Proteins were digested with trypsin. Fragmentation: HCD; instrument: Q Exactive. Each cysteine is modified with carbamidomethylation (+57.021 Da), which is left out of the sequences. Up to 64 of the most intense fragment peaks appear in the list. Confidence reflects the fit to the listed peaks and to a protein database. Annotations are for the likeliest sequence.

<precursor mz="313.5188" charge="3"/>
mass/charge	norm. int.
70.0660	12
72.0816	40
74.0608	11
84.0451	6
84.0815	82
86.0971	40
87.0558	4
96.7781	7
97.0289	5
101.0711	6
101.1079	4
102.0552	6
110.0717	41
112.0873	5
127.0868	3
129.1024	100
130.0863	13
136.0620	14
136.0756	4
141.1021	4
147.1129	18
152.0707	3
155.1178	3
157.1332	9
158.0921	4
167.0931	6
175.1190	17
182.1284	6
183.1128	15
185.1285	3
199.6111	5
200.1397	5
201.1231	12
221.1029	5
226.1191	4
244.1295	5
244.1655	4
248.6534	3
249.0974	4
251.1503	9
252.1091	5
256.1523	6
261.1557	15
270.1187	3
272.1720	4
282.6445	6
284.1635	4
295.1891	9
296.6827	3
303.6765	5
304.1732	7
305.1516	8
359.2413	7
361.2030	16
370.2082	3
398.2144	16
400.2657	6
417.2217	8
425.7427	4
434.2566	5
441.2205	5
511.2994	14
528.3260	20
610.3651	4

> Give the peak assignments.
y1 = 147.1129 | y1^2+ = 74.0608 | y2 = 261.1557 | y3 = 398.2144 | y3^2+ = 199.6111 | y4 = 511.2994 | y4^2+ = 256.1523 | y5 = 610.3651 | y6^2+ = 370.2082 | y7^2+ = 434.2566 | b2 = 200.1397 | y1-18 = 129.1024 | y1-17 = 130.0863 | y2-17 = 244.1295 | y6-18^2+ = 361.2030 | y7-17^2+ = 425.7427 | b2-18 = 182.1284 | b2-17 = 183.1128 | immonium V = 72.0816 | immonium E-18 = 84.0451 | immonium K-17 = 84.0815 | immonium L/I = 86.0971 | immonium N = 87.0558 | immonium K = 101.1079 | immonium E = 102.0552 | immonium H = 110.0717

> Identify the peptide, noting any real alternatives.
AKEVLHNK (prob. 99%)